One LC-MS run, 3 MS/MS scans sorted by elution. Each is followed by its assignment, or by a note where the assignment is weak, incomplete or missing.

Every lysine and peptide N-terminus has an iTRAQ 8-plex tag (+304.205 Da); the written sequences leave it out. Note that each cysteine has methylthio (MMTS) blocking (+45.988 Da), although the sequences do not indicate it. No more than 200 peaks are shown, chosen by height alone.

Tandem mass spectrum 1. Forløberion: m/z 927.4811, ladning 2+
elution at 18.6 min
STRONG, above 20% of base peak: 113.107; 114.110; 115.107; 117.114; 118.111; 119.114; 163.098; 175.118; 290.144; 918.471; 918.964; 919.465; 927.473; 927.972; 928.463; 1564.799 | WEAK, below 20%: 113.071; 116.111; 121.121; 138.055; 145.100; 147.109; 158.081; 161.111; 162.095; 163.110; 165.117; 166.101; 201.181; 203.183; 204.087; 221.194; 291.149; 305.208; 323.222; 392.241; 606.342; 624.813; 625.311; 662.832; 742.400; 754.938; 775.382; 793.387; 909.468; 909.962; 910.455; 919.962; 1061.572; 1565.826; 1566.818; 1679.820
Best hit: SVNHYRPPPPN[Deamidated]DR
Match confidence: likely, 65%
Could also be: none in contention
Observed mass: 1852.948 Da
Peak identities: 290.144 y2 | 927.473 parent^2+ | 927.972 parent^2+ 13C | 175.118 y1 | 115.107 tag reporter | 114.110 tag reporter | 119.114 tag reporter | 118.111 tag reporter | 918.964 parent-NH3^2+ | 918.471 parent-H2O^2+ | 117.114 tag reporter | 1564.799 b11 | 113.107 tag reporter | 919.465 parent-NH3^2+ 13C | 919.962 parent-NH3^2+ 13C2 | 793.387 y7 | 1679.820 b12 | 116.111 tag reporter | 775.382 y7-H2O | 305.208 tag ion | 121.121 tag reporter | 1061.572 b6 | 291.149 y2 13C | 392.241 b1 | 742.400 b4

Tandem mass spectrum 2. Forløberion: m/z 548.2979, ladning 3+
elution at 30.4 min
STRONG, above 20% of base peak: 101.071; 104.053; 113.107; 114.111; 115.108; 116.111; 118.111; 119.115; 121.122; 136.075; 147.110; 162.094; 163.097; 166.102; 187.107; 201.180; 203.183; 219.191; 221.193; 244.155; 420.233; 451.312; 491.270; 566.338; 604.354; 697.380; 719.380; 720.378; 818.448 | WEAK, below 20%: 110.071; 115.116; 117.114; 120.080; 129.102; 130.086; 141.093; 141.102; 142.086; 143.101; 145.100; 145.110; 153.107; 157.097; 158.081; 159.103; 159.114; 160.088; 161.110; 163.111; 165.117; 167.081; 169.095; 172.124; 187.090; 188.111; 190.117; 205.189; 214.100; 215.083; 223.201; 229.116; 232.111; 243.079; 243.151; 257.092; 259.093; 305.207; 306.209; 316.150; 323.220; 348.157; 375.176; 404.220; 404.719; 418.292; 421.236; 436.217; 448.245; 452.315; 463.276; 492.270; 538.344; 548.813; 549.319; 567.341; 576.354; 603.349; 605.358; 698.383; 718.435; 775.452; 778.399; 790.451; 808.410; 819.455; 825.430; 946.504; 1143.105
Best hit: DALN[Deamidated]VQMDK
Match confidence: near certain, 99%
Could also be: none in contention
Monoisotopic mass: 1641.8857 Da | Matched intensity: 62% | Bond coverage: 8 of 8 | Observed mass: 1641.872 Da
Peak identities: 115.108 tag reporter | 119.115 tag reporter | 719.380 b4 | 491.270 b2 | 420.233 b1 | 118.111 tag reporter | 114.111 tag reporter | 451.312 y1 | 116.111 tag reporter | 121.122 tag reporter | 604.354 b3 | 566.338 y2 | 113.107 tag reporter | 697.380 y3 | 818.448 b5 | 101.071 Imm-Q | 720.378 b4 13C | 104.053 Imm-M | 404.220 y4-H2O^2+ | 305.207 tag ion | 117.114 tag reporter | 492.270 b2 13C | 463.276 a2 | 576.354 a3 | 808.410 y4-NH3 | 567.341 y2 13C | 819.455 b5 13C | 605.358 b3 13C | 452.315 y1 13C | 421.236 b1 13C | 946.504 b6 | 698.383 y3 13C | 825.430 y4 | 790.451 a5 | 404.719 y4-H2O^2+ 13C | 115.116 tag reporter | 306.209 tag ion 13C | 229.116 int. LN[Deamidated]

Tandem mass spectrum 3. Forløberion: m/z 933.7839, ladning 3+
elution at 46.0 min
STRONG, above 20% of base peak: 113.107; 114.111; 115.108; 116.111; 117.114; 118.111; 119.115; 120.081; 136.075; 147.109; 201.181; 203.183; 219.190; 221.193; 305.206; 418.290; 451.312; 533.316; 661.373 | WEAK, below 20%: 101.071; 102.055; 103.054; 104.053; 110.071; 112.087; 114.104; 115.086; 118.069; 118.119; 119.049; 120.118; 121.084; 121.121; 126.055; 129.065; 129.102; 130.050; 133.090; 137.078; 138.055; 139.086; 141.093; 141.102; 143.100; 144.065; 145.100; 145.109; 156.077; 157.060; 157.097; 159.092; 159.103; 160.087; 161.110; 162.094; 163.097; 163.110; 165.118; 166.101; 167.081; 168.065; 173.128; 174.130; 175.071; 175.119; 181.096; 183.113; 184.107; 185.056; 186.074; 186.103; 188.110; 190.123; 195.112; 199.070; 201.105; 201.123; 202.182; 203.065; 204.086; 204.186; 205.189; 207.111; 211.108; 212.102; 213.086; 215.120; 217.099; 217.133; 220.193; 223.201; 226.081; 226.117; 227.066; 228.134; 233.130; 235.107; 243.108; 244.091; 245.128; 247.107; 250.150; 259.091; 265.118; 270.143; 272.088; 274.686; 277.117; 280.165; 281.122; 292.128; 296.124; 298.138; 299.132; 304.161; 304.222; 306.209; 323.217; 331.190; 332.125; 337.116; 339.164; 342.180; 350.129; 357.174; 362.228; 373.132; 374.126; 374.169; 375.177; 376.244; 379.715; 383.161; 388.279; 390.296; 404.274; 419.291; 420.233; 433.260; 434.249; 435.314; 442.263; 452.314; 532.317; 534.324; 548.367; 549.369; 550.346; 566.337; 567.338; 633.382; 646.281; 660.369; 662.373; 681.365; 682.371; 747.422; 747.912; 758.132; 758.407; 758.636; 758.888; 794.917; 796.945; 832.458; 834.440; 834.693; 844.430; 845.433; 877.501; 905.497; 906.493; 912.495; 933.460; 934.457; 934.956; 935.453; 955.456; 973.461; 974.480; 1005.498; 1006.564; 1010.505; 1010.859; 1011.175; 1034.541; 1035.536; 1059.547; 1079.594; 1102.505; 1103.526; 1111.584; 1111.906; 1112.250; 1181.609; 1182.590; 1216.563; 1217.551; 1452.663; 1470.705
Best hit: IDQPFEFSN[Deamidated]SLNEEYDDK
Match confidence: likely, 65%
Could also be: IDQPFEFSNSLN[Deamidated]EEYDDK (long shot, 25%)
Observed mass: 2798.330 Da
Peak identities, taking the likeliest candidate: 115.108 tag reporter | 119.115 tag reporter | 118.111 tag reporter | 114.111 tag reporter | 661.373 b3 | 451.312 y1 | 533.316 b2 | 117.114 tag reporter | 113.107 tag reporter | 418.290 b1 | 136.075 Imm-Y | 305.206 tag ion | 116.111 tag reporter | 1034.541 b6 | 121.121 tag reporter | 681.365 y3 | 844.430 y4 | 566.337 y2 | 662.373 b3 13C | 1035.536 b6 13C | 905.497 b5 | 534.324 b2 13C | 973.461 y5 | 102.055 Imm-E | 390.296 a1 | 452.314 y1 13C | 845.433 y4 13C | 101.071 Imm-Q | 1216.563 y7 | 357.174 int. LNE | 1181.609 b7 | 419.291 b1 13C | 633.382 a3 | 1102.505 y6 | 1452.663 b10-H2O | 118.119 tag reporter | 906.493 b5 13C | 877.501 a5 | 114.104 tag reporter | 373.132 int. NEE | 567.338 y2 13C | 1470.705 b10 | 682.371 y3 13C | 955.456 y5-H2O | 350.129 int. FSN[Deamidated] | 120.118 tag reporter | 306.209 tag ion 13C | 137.078 Imm-Y 13C | 339.164 int. LNE-H2O

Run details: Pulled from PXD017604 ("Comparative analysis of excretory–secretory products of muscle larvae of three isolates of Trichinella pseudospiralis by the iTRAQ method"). The sample derives from Trichinella pseudospiralis. Experimental condition: material: excretory-secretory products of muscle larvae; time: muscle larva stage; isolates mixed: USA, Australia, Russia (2 channels each). The peptides come from proteins digested with trypsin. MS instrument: Q Exactive.